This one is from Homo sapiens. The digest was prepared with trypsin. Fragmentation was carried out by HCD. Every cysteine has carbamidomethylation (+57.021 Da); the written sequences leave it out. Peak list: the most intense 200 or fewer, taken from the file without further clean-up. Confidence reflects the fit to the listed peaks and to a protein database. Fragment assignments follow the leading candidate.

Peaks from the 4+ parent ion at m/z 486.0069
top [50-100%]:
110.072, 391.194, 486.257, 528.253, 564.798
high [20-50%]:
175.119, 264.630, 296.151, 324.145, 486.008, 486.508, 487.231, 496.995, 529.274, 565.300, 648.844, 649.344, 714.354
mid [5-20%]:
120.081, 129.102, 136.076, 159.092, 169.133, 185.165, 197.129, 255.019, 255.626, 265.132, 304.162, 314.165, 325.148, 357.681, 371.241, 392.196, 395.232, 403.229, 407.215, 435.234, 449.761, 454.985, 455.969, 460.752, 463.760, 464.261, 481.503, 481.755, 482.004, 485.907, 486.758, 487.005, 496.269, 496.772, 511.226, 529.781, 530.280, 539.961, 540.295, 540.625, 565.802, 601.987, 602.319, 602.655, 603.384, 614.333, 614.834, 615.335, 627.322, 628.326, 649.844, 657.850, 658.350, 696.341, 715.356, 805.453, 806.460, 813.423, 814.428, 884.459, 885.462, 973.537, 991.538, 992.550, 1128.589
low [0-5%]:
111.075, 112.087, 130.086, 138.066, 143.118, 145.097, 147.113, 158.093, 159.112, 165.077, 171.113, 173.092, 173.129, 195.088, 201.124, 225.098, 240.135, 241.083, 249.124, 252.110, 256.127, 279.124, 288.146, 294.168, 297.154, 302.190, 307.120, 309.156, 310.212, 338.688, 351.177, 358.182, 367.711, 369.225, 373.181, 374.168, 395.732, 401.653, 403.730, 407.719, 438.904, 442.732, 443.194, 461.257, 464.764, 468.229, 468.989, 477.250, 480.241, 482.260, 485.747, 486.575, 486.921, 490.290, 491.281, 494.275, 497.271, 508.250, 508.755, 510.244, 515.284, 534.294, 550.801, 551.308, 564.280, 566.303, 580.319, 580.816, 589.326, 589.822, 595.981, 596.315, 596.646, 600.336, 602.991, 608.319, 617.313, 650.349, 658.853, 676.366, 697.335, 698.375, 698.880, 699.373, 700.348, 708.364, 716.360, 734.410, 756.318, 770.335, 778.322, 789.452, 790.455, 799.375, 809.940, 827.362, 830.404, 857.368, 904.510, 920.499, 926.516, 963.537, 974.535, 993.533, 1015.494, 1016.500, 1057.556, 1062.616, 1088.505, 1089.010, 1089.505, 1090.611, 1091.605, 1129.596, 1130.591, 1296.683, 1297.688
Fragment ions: 110.072 imm. H | 111.075 imm. H isotope | 112.087 imm. R-17 | 143.118 internal-AV-28 | 158.093 y1-17 | 159.092 imm. W | 169.133 internal-PV-28 | 171.113 internal-AV | 175.119 y1 | 197.129 internal-PV | 225.098 internal-HS | 255.626 y4-18^2+ | 256.127 y4-18^2+ isotope | 264.630 y4^2+ | 265.132 y4^2+ isotope | 294.168 internal-HR | 296.151 a2 | 297.154 a2 isotope | 304.162 y2 | 309.156 b4^2+ | 310.212 internal-PVL | 314.165 y5^2+ | 324.145 b2 | 325.148 b2 isotope | 357.681 b5^2+ | 358.182 b5^2+ isotope | 373.181 y3-18 | 374.168 y3-17 | 391.194 y3 | 392.196 y3 isotope | 407.215 b6^2+ | 407.719 b6^2+ isotope | 438.904 b11^3+ | 442.732 y8^2+ | 443.194 b3-18 | 463.760 b7^2+ | 464.261 b7^2+ isotope | 464.764 b7^2+ 2nd isotope | 481.503 p-18^4+ | 481.755 p-17^4+ | 482.004 p-17^4+ isotope | 486.008 p^4+ | 486.257 p^4+ isotope | 486.508 p^4+ 2nd isotope | 486.758 p^4+ 3rd isotope | 490.290 internal-HRPV | 494.275 y13^3+ | 508.250 y9^2+ | 508.755 y9^2+ isotope | 510.244 y4-18 | 511.226 y4-17 | 528.253 y4 | 529.274 b8^2+ | 539.961 y14^3+ | 540.295 y14^3+ isotope | 540.625 y14^3+ 2nd isotope | 564.798 b9^2+ | 565.300 b9^2+ isotope | 565.802 b9^2+ 2nd isotope | 566.303 b9^2+ 3rd isotope | 601.987 y15^3+ | 602.319 y15^3+ isotope | 602.655 y15^3+ 2nd isotope | 602.991 y15^3+ 3rd isotope | 614.333 b10^2+ | 614.834 b10^2+ isotope | 615.335 b10^2+ 2nd isotope | 617.313 b4 | 627.322 y5 | 628.326 y5 isotope | 648.844 b11-18^2+ | 649.344 b11-18^2+ isotope | 649.844 b11-18^2+ 2nd isotope | 650.349 b11-18^2+ 3rd isotope | 657.850 b11^2+ | 658.350 b11^2+ isotope | 658.853 b11^2+ 2nd isotope | 696.341 b5-18 | 697.335 b5-17 | 698.375 b12-18^2+ | 698.880 b12-18^2+ isotope | 714.354 b5 | 715.356 b5 isotope | 716.360 b5 2nd isotope | 813.423 b6 | 814.428 b6 isotope | 884.459 y8 | 885.462 y8 isotope | 926.516 b7 | 1015.494 y9 | 1016.500 y9 isotope | 1057.556 b8 | 1128.589 b9 | 1129.596 b9 isotope | 1130.591 b9 2nd isotope | 1296.683 b11-18 | 1297.688 b11-18 isotope
Call: HWHRPVLMAVSVHSER (0.99)
Molecular formula: C86H133N29O21S; Calculated mass: 1939.9952 Da; Intensity explained: 73%; Cleavages seen: 15 of 15; Protein's organism: Homo sapiens; Neutral mass: 1939.998 Da